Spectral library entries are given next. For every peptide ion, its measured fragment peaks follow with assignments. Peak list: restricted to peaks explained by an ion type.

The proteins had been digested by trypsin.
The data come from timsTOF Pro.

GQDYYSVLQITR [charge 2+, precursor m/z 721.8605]
1258.641 0.20 (y(10) isotope)
1257.633 0.15 (y(10))
1142.613 0.21 (y(9))
1054.470 0.02 (b(9))
979.546 0.62 (y(8))
816.484 1.00 (y(7))
813.333 0.03 (b(7))
799.469 0.04 (y(7)-NH3)
729.453 0.16 (y(6))
714.262 0.05 (b(6))
713.347 0.02 (prec-NH3++)
630.386 0.59 (y(5))
627.233 0.12 (b(5))
599.237 0.13 (a(5))
517.306 0.29 (y(4))
464.174 0.14 (b(4))
463.250 0.02 (int. YSVL)
447.146 0.02 (b(4)-NH3)
446.162 0.04 (b(4)-H2O)
436.181 0.06 (a(4))
389.249 0.10 (y(3))
301.109 0.23 (b(3))
284.085 0.09 (b(3)-NH3)
276.166 0.08 (y(2))
Match confidence: 99%

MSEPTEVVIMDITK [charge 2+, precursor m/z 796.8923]
1245.658 0.35 (y(11))
1148.615 0.13 (y(10))
1047.562 0.23 (y(9))
986.481 0.04 (b(9))
918.521 0.30 (y(8))
855.381 0.04 (b(8)-H2O)
819.455 0.56 (y(7))
788.390 0.15 (prec-NH3++)
787.891 0.03 (prec-H2O++)
774.320 0.13 (b(7))
720.389 0.46 (y(6))
687.856 0.16 (y(12)++)
675.264 0.09 (b(6))
657.250 0.12 (b(6)-H2O)
623.335 1.00 (y(11)++)
614.332 0.12 (y(11)-H2O++)
607.303 0.37 (y(5))
528.206 0.04 (b(5)-H2O)
476.263 0.12 (y(4))
445.178 0.05 (b(4))
427.215 0.08 (int. PTEV)
427.155 0.05 (b(4)-H2O)
361.235 0.03 (y(3))
348.118 0.20 (b(3))
330.107 0.25 (b(3)-H2O)
328.184 0.04 (int. EVV)
219.075 0.04 (b(2))
Match confidence: 99%

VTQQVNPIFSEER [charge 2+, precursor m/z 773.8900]
1218.587 0.25 (y(10))
1091.546 0.25 (y(9) isotope)
1090.544 0.19 (y(9))
991.481 0.36 (y(8))
877.435 1.00 (y(7))
765.375 0.13 (prec-NH3++)
764.876 0.11 (prec-H2O++)
673.836 0.14 (y(11)++)
664.819 0.20 (y(11)-H2O++)
556.304 0.33 (b(5))
545.778 0.19 (y(9)++)
538.288 0.14 (b(5)-H2O)
520.230 0.38 (y(4))
457.237 0.25 (b(4))
439.230 0.13 (y(7)++)
311.168 0.15 (b(3)-H2O)
304.159 0.21 (y(2))
Match confidence: 99%